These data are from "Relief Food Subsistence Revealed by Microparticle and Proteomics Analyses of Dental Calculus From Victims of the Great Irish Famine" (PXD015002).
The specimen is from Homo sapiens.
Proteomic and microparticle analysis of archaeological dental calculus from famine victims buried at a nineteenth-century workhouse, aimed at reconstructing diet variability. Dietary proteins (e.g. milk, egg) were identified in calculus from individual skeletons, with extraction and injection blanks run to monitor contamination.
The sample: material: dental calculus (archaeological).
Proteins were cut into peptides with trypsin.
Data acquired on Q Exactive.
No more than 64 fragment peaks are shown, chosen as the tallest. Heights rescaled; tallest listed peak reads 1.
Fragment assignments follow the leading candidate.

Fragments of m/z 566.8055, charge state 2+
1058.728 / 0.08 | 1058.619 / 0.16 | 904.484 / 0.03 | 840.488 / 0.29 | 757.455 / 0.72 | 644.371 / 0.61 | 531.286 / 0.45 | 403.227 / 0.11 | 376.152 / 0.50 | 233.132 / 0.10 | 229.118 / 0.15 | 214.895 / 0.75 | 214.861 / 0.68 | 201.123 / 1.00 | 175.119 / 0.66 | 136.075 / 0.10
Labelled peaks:
ion	m/z
y1	175.12
y3	403.23
y4	531.29
y5	644.37
y6	757.46
y7	904.48
b2	229.12
b3	376.15
y7-CH4SO	840.49
a2	201.12
Call: DLM(ox)LLQLDR, near certain, 99%
PTMs: oxidation on M3
Monoisotopic mass: 1131.5958 Da
Explained intensity: 71%
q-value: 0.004
Taxon: Homo sapiens
Observed mass: 1131.596 Da
Peptide ends: one end was not made by the enzyme